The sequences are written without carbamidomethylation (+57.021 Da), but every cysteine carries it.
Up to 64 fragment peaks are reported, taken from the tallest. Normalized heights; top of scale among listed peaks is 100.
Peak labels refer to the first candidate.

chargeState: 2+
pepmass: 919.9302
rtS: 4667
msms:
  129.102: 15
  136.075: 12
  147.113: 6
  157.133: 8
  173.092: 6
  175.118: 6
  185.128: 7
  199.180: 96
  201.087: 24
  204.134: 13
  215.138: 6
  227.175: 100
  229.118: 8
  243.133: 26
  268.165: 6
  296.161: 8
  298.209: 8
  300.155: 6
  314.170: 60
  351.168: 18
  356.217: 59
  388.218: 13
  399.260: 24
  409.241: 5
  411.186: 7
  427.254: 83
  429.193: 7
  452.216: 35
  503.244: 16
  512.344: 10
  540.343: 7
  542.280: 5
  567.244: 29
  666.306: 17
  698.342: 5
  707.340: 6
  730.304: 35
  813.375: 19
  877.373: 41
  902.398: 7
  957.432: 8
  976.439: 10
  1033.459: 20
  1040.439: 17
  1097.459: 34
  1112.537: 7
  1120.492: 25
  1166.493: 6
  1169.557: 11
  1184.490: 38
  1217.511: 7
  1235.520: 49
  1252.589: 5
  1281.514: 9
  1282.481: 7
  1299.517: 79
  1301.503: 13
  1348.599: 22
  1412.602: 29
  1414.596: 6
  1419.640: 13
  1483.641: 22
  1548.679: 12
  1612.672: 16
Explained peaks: y1 +K (147.113); y2 +G (204.134); y3 +M[Oxidation] (351.168); y4 +T (452.216); y5 +D (567.244); y6 +Y (730.304); y7 +F (877.373); y8 +Y (1040.439); y9 +G (1097.459); y10 +S (1184.490); y11 +D (1299.517); y12 +I (1412.602); y13 +A (1483.641); y14 +E (1612.672); b2 +IL (227.175); b3 +E (356.217); b4 +A (427.254); b5 +I (540.343); y1-H2O (129.102); y4-CH4SO (388.218); y5-CH4SO (503.244); y6-CH4SO (666.306); y7-CH4SO (813.375); y8-CH4SO (976.439); y9-CH4SO (1033.459); y10-CH4SO (1120.492); y11-CH4SO (1235.520); y11-H2O (1281.514); y11-NH3 (1282.481); y12-CH4SO (1348.599); y13-CH4SO (1419.640); y14-CH4SO (1548.679); b4-H2O (409.241); a2 (199.180); a4 (399.260); a5 (512.344); AI-CO internal (157.133); EA-CO internal (173.092); AI internal (185.128); EA internal (201.087); LE-CO internal (215.138); ID internal (229.118); LE internal (243.133); LEA-H2O internal (296.161); AID internal (300.155); LEA internal (314.170); imm. Y (136.075)
Proposed sequence: ILEAIDSGYFYDTM[Oxidation]GK
Assignment confidence: high, 99%
Elemental formula: C83H123N17O28S; Theoretical neutral mass: 1837.8444 Da; Matched intensity: 91%; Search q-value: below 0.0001; Residues whose order the peaks leave open: none

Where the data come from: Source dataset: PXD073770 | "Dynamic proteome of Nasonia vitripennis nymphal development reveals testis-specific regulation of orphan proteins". The sample derives from Nasonia vitripennis. Digestion was done with trypsin. These spectra were measured on Q Exactive HF.